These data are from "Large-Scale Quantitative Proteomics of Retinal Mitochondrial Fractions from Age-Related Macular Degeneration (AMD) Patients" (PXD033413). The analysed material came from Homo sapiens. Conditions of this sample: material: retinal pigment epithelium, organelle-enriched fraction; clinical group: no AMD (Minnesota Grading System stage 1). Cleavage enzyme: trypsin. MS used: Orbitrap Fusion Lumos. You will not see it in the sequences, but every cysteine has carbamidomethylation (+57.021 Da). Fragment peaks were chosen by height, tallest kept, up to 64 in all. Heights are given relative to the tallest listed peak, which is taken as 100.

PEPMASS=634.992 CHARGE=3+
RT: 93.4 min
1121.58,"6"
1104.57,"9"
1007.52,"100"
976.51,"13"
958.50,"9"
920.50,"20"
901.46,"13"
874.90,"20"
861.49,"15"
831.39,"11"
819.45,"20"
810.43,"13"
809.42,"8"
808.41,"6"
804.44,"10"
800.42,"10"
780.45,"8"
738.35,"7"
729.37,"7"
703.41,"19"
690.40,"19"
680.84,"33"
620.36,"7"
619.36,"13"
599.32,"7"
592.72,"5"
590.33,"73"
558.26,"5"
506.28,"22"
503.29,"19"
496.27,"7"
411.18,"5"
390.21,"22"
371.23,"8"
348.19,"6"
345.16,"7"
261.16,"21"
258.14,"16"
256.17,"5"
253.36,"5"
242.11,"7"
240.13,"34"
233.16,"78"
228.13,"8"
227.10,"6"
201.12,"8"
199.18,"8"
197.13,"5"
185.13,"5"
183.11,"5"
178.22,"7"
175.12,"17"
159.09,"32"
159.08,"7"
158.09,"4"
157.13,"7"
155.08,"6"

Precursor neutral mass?
1901.954 Da; that is (m/z − 1.00728) times 3.

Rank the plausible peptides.
GSLLWNQQDGTLSLSQR
Confidence: 0.99

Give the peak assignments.
175.12,y1
390.21,y3
503.29,y4
590.33,y5
703.41,y6
861.49,y8
976.51,y9
1104.57,y10
258.14,b3
371.23,b4
158.09,y1-17
958.50,y9-18
240.13,b3-18
159.09,imm W

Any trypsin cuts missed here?
No, none.